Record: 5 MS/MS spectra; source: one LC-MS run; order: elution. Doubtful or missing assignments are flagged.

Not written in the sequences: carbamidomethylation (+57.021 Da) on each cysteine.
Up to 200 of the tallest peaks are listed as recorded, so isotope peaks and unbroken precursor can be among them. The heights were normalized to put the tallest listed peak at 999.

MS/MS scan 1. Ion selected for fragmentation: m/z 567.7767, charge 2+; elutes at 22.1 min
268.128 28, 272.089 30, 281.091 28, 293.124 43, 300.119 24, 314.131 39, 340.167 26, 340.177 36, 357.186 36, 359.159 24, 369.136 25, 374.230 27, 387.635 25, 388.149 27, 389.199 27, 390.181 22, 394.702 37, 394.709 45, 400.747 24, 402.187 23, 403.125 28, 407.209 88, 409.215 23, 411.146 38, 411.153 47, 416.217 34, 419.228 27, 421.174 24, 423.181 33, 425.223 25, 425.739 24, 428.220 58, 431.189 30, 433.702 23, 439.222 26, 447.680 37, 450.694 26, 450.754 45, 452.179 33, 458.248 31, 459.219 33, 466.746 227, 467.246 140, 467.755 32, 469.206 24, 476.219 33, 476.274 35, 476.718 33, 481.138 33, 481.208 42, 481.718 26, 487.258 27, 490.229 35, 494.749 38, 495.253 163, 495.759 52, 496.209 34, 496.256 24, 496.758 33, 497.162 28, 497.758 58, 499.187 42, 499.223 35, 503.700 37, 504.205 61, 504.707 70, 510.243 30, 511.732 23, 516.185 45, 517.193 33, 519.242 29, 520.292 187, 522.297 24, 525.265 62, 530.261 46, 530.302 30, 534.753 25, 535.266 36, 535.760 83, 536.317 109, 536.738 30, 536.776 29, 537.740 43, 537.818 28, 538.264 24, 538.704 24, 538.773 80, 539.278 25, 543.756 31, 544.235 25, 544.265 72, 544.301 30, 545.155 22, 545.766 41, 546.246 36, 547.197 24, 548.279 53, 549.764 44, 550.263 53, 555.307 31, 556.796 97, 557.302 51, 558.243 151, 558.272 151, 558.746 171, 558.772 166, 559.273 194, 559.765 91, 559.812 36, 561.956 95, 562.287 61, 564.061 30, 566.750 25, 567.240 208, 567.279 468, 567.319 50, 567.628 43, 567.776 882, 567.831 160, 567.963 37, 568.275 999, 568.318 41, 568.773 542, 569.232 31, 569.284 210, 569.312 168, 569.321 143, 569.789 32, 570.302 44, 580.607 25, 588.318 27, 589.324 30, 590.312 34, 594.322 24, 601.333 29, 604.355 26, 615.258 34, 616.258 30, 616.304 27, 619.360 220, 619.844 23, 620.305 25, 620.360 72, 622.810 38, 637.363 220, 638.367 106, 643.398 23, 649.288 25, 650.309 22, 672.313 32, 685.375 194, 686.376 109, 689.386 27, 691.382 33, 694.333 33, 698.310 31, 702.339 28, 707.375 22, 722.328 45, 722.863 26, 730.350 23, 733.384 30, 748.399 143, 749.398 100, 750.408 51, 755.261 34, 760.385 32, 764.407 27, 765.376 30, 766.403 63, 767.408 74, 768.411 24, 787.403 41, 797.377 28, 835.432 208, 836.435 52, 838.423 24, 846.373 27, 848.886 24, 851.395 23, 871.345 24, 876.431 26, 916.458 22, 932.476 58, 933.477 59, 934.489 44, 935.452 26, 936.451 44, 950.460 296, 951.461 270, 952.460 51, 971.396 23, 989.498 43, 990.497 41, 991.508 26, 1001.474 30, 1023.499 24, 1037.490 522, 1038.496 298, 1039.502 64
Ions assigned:
- precursor++ M+1, 568.275
- precursor++, 567.776
- precursor++ M+2, 568.773
- y9+, 1037.490
- y9+ M+1, 1038.496
- y8+, 950.460
- y8+ M+1, 951.461
- y5+, 619.360
- y7+, 835.432
- precursor-NH3++, 559.273
- y4+, 520.292
- precursor-H2O++, 558.772
- y6+, 748.399
- y6+ M+1, 749.398
- y3+, 407.209
- y5+ M+1, 620.360
- y9+ M+2, 1039.502
- y7+ M+1, 836.435
- y6+ M+2, 750.408
- y8+ M+2, 952.460
- b5+, 516.185
- b6+, 615.258
- y9-H2O++, 510.243
- y9++, 519.242
- y3-H2O+, 389.199
- b4-H2O+, 369.136
- b3+, 300.119
- y7-H2O++, 409.215
- y3-NH3+, 390.181
Peptide: PSDSEVLTMR [99%]
Error: +0.2 ppm; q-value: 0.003

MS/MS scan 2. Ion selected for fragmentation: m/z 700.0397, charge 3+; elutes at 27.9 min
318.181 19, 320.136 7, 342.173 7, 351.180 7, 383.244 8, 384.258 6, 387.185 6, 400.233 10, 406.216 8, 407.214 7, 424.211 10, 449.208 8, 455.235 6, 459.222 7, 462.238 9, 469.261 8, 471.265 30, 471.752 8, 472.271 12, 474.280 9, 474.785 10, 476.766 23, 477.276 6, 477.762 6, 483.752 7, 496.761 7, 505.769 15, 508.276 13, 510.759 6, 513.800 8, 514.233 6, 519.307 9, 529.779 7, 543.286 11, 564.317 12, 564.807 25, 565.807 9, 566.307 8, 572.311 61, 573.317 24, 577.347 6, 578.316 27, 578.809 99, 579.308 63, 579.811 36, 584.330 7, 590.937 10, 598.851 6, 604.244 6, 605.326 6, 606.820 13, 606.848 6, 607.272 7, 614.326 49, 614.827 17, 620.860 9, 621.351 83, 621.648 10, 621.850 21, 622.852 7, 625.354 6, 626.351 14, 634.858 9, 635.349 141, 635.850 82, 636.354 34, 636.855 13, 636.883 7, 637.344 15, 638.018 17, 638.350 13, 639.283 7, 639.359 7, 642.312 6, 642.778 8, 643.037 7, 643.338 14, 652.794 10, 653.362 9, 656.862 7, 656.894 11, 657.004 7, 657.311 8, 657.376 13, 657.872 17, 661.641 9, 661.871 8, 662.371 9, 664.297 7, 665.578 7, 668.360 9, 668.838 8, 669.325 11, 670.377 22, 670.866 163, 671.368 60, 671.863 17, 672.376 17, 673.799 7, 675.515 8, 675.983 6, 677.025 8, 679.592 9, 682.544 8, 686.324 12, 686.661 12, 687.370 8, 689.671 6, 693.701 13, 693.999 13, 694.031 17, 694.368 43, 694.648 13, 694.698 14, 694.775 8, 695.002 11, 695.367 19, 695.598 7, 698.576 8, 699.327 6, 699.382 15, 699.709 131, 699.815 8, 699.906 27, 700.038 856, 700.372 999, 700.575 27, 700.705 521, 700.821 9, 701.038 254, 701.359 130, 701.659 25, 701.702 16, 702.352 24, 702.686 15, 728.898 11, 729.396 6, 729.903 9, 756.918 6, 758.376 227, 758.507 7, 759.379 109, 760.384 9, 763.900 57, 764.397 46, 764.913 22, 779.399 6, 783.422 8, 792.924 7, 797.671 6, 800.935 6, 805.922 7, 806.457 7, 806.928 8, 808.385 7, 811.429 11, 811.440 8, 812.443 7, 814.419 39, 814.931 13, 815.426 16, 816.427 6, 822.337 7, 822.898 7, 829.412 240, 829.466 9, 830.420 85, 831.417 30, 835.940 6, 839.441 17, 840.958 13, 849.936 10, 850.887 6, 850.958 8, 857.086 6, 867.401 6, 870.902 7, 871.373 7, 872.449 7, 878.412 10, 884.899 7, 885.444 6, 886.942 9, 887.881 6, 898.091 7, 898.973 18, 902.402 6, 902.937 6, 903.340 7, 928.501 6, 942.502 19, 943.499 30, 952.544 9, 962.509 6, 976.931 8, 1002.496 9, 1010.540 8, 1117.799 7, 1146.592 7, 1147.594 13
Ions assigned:
- precursor+++ M+1, 700.372
- precursor+++, 700.038
- precursor+++ M+2, 700.705
- precursor+++ M+3, 701.038
- y9+, 829.412
- y8+, 758.376
- b13++, 670.866
- b12++, 635.349
- y8+ M+1, 759.379
- b11++, 578.809
- y9+ M+1, 830.420
- b12++ M+1, 635.850
- b11++ M+1, 579.308
- y6+, 572.311
- b13++ M+1, 671.368
- b15++, 763.900
- b15++ M+1, 764.397
- precursor-NH3+++, 694.368
- b16++, 814.419
- b11++ M+2, 579.811
- b12++ M+2, 636.354
- y5+, 471.265
- y9+ M+2, 831.417
- y6+ M+1, 573.317
- b9++, 476.766
- y10+, 942.502
- int(IGF), 318.181
- b8+, 839.441
- y19+++, 638.018
- b12-H2O++, 626.351
- precursor-NH3+++ M+1, 694.698
- y19+++ M+1, 638.350
- b12++ M+3, 636.855
- y5+ M+1, 472.271
- b17++, 849.936
- y4+, 400.233
- y8+ M+2, 760.384
- b13-H2O++ M+1, 662.371
- y10++, 471.752
- b13-H2O++, 661.871
- a8+, 811.440
- y7-H2O++, 342.173
- b10-NH3++, 496.761
- a8+ M+1, 812.443
- b16-NH3++, 805.922
- y7++, 351.180
- y12+, 1146.592
- b20++, 962.509
Peptide: ADGN(+0.98)RKPVIGFIAGETAPAGR [70%]

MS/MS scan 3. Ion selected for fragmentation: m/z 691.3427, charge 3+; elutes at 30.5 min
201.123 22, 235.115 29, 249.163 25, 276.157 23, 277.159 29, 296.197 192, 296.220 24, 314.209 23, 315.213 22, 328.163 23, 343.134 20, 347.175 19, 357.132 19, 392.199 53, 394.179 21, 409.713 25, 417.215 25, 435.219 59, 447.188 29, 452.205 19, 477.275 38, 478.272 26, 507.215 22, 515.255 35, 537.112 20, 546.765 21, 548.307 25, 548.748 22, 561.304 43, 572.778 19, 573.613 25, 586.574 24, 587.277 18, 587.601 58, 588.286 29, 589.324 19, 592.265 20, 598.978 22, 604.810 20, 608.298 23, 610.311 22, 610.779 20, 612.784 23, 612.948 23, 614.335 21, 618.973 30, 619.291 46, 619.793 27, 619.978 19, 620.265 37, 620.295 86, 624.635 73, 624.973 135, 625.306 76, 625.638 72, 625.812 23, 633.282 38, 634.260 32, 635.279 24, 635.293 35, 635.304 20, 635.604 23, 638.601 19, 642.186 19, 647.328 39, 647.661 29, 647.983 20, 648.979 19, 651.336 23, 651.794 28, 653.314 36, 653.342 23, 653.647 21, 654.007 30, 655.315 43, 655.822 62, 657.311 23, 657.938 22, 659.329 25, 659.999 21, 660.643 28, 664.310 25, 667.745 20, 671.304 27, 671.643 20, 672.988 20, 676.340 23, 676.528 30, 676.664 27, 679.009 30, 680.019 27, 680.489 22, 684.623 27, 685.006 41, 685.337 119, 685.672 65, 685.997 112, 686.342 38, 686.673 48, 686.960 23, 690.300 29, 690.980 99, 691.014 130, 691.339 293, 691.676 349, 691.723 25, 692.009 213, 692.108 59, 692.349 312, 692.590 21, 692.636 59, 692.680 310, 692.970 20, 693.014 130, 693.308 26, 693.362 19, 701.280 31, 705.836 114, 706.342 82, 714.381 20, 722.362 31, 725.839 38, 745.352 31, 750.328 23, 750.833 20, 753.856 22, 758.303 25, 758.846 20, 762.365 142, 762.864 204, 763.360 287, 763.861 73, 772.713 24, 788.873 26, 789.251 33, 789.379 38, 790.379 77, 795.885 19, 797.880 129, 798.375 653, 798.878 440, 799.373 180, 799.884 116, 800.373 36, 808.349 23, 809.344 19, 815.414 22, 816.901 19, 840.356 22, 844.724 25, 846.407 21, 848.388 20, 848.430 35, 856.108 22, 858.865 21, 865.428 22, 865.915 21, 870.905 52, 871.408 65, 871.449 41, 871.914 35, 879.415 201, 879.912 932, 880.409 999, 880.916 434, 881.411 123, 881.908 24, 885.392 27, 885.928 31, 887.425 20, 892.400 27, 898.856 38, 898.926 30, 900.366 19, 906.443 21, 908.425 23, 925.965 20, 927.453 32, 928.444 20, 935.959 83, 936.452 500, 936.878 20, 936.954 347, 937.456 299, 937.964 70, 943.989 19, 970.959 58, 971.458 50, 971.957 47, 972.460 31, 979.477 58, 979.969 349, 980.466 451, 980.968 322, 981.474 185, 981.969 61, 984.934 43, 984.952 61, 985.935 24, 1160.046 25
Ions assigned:
- y15++ M+1, 880.409
- y15++, 879.912
- y14++, 798.375
- y16++, 936.452
- y17++ M+1, 980.466
- y14++ M+1, 798.878
- y15++ M+2, 880.916
- y17++, 979.969
- precursor+++ M+1, 691.676
- y16++ M+1, 936.954
- y17++ M+2, 980.968
- precursor+++ M+3, 692.349
- y16++ M+2, 937.456
- precursor+++, 691.339
- y13++ M+1, 763.360
- precursor+++ M+2, 692.009
- y13++, 762.864
- b3-H2O+, 296.197
- y17++ M+3, 981.474
- y14++ M+2, 799.373
- y16+++ M+1, 624.973
- y15++ M+3, 881.411
- precursor-H2O+++, 685.337
- y12++, 705.836
- y12++ M+1, 706.342
- y16+++ M+2, 625.306
- y16+++, 624.635
- y13++ M+2, 763.861
- y16+++ M+3, 625.638
- y16++ M+3, 937.964
- precursor-H2O+++ M+1, 685.672
- y15-NH3++, 871.408
- y11++ M+1, 655.822
- y17-H2O++, 970.959
- y3+, 392.199
- y15-H2O++, 870.905
- y17-H2O++ M+1, 971.458
- y17-H2O++ M+2, 971.957
- y11++, 655.315
- y14-H2O++, 789.379
- b4+, 477.275
- y15-NH3++ M+1, 871.914
- y16-H2O++, 927.453
- y17-H2O++ M+3, 972.460
- b5+, 548.307
- y5+, 635.279
- b3+, 314.209
- b12-H2O++, 653.342
- b2+, 201.123
- y4+, 507.215
- y13-H2O++, 753.856
- b16++, 906.443
- y17+++, 653.647
- y10-H2O++, 610.779
- y7+, 848.388
Peptide: LSIYANTAFDKVNQN(+0.98)MNK [80%] / LSIYANTAFDKVNQNMN(+0.98)K [10%]

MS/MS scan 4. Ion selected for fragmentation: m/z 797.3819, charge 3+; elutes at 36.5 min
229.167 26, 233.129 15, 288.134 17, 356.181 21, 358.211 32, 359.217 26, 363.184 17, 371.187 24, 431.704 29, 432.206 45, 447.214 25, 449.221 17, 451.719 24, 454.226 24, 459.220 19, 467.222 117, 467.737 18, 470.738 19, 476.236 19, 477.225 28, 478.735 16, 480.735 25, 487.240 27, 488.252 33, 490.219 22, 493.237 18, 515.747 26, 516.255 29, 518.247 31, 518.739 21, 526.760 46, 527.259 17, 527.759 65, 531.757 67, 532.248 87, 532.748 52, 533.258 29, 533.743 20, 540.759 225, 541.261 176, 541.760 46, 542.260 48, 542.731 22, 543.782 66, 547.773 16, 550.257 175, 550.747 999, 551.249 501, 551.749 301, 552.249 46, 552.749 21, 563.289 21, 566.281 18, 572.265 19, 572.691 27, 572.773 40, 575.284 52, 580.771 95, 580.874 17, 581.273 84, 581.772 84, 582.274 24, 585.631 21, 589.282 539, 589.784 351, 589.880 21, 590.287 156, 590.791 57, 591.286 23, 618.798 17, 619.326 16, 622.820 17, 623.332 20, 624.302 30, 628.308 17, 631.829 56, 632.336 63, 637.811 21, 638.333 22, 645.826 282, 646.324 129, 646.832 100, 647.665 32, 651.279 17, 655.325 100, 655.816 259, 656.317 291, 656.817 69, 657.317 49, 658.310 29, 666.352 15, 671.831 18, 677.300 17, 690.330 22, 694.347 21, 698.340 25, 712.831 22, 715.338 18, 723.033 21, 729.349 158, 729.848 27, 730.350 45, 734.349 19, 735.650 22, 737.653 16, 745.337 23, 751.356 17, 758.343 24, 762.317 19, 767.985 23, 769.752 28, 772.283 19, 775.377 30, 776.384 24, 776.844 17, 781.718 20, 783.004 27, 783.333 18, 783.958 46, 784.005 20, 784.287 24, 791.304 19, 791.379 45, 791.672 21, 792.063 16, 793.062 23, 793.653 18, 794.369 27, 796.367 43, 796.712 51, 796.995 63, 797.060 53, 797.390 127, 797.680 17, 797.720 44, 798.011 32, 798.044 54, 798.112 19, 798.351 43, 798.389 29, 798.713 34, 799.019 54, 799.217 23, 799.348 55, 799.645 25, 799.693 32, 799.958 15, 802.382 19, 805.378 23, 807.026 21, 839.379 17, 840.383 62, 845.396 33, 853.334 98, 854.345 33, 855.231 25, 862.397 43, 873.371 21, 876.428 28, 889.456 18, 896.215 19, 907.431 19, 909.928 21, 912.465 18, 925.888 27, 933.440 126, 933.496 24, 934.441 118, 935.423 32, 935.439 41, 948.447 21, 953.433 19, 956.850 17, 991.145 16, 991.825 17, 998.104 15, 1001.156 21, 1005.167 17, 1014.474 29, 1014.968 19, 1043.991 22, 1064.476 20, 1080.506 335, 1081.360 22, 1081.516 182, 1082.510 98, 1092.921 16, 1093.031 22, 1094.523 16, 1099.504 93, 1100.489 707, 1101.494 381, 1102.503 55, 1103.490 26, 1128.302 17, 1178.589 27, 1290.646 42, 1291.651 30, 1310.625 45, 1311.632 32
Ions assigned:
- y9++, 550.747
- y9+, 1100.489
- b11++, 589.282
- y9++ M+1, 551.249
- y9+ M+1, 1101.494
- b11++ M+1, 589.784
- b10+, 1080.506
- y9++ M+2, 551.749
- y11++ M+1, 656.317
- b12++, 645.826
- y11++, 655.816
- b10++, 540.759
- b10+ M+1, 1081.516
- b10++ M+1, 541.261
- y12++, 729.349
- b11++ M+2, 590.287
- b12++ M+1, 646.324
- b9+, 933.440
- b9+ M+1, 934.441
- b9++, 467.222
- b12++ M+2, 646.832
- b11-NH3++, 580.771
- b10-NH3++, 532.248
- b11-NH3++ M+2, 581.772
- b11-NH3++ M+1, 581.273
- y11++ M+2, 656.817
- b10-H2O++, 531.757
- y7+, 840.383
- b11++ M+3, 590.791
- y9+ M+2, 1102.503
- b10-NH3++ M+1, 532.748
- y11++ M+3, 657.317
- b10++ M+3, 542.260
- y9++ M+3, 552.249
- b10++ M+2, 541.760
- precursor-H2O+++, 791.379
- y11+, 1310.625
- y12++ M+2, 730.350
- b8+, 862.397
- b12+, 1290.646
- b9+ M+2, 935.439
- y11+ M+1, 1311.632
- int(FPI), 358.211
- y5+, 624.302
- b12+ M+1, 1291.651
- b8++, 431.704
- b18++, 1014.474
- y4+, 477.225
- y12++ M+1, 729.848
- b11-NH3++ M+3, 582.274
- b17-H2O++, 948.447
- b13++, 694.347
- b18++ M+1, 1014.968
- y4-H2O+, 459.220
- y3+, 363.184
- b3-H2O+, 288.134
- b6+, 619.326
Peptide: GFTANKNEAFPIPYSEFNN(+0.98)TK [40%] / GFTANKNEAFPIPYSEFN(+0.98)NTK [20%]

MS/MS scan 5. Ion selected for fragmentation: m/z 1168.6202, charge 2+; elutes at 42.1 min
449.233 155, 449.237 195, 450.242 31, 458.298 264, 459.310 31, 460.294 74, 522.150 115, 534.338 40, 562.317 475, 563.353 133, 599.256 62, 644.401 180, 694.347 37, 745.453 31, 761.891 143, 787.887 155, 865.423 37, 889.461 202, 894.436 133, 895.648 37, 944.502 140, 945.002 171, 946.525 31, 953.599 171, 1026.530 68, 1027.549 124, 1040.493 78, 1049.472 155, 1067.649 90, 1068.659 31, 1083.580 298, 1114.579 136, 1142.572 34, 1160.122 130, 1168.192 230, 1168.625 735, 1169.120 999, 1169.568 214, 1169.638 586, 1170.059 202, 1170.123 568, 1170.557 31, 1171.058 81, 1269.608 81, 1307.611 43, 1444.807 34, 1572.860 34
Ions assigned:
- precursor++ M+1, 1169.120
- precursor++, 1168.625
- b5+, 562.317
- y4+, 458.298
- b4+, 449.237
- y6+, 644.401
- y17++ M+1, 945.002
- y9+, 953.599
- y17++, 944.502
- precursor-NH3++, 1160.122
- y10+, 1067.649
- b11+, 1269.608
- b9+, 1040.493
- y14+, 1572.860
- b4+ M+1, 450.242
- y10+ M+1, 1068.659
Peptide: ATLYIN(+0.98)SEFTQNPIVSVPTLK [85%]
Error: -2.3 ppm; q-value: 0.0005

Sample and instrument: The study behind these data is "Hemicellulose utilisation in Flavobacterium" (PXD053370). Organism of origin: Flavobacterium sp. F52. The peptides result from digestion with trypsin. Spectrometer: Orbitrap Fusion.